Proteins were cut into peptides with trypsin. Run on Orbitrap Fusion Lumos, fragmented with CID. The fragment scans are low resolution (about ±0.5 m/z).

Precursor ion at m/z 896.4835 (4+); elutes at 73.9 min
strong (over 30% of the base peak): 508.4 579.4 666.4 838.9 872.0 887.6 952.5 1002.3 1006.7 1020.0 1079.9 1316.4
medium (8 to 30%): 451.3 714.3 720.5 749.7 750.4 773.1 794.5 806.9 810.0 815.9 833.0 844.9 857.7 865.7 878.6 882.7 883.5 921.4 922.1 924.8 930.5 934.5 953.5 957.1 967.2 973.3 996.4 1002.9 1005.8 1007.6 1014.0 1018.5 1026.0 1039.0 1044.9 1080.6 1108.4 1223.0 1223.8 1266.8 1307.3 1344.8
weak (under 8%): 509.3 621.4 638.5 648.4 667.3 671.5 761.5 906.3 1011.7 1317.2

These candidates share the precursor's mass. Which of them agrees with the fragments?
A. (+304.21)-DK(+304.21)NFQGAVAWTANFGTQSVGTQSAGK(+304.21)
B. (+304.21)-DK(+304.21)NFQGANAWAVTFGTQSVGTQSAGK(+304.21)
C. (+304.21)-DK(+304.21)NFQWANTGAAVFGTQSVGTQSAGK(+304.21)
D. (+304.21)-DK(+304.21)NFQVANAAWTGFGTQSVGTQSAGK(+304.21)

(+304.21)-DK(+304.21)NFQWANTGAAVFGTQSVGTQSAGK(+304.21), candidate C.

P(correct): 99%
Marked peaks: 451.3 is y1, 508.4 is y2, 509.3 is y2 iso1, 579.4 is y3, 621.4 is b5^2, 648.4 is y4-H2O, 666.4 is y4, 667.3 is y4 iso1, 794.5 is y5, 806.9 is b8^2, 857.7 is b9^2, 934.5 is y7-H2O, 952.5 is y7, 953.5 is y7 iso1, 957.1 is b12^2, 1006.7 is b13^2, 1079.9 is b14^2, 1266.8 is y10, 1307.3 is b19-H2O^2, 1316.4 is b19^2, 1344.8 is b20^2